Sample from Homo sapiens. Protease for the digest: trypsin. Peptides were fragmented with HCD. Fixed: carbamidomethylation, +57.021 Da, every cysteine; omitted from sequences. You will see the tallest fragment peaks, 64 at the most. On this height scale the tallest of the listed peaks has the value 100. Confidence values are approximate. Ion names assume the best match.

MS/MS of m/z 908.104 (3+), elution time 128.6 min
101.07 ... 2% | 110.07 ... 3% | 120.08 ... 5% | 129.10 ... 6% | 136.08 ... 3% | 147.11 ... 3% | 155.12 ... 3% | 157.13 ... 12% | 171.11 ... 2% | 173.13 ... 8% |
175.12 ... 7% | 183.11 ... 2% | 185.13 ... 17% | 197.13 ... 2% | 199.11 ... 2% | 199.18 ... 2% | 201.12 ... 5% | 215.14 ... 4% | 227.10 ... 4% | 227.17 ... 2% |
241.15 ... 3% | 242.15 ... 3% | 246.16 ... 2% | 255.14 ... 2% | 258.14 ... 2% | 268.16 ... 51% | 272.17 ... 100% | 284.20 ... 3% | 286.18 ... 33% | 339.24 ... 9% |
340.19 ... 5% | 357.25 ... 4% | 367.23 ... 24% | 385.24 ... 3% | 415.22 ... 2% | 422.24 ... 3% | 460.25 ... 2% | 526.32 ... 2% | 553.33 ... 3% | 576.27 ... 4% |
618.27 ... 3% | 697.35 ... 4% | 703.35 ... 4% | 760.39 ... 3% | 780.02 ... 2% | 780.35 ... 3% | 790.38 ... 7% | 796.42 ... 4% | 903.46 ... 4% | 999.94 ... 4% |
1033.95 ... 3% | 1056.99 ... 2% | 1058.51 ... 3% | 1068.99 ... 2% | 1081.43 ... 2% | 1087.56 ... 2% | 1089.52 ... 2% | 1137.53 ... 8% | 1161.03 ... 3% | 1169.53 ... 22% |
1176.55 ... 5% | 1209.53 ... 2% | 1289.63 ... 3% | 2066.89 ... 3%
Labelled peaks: y1 (175.12) | y2 (272.17) | y5 (618.27) | y9 (1081.43) | y17^2 (999.94) | y20^2 (1169.53) | b2 (185.13) | b3 (286.18) | b4 (385.24) | y2-NH3 (255.14) | y20-CH4SO^2 (1137.53) | y20-NH3^2 (1161.03) | b3-H2O (268.16) | b4-H2O (367.23) | a2 (157.13) | a4 (357.25) | int. TV-CO (173.13) | int. TV-H2O (183.11) | int. VP (197.13) | int. PE-CO (199.11) | int. TV (201.12) | int. LT (215.14) | int. PE (227.10) | int. PEL (340.19) | int. PELTQQ (697.35) | imm Q (101.07) | imm F (120.08)
Hits:
1) ALTVPELTQQVFDAKNMM(ox)AACDPR (confidence 45%)
2) ALTVPELTQQVFDAKNM(ox)MAACDPR (confidence 45%)
Too few site-determining ions to place the modification firmly.
Taxon: Homo sapiens | Neutral mass: 2721.290 Da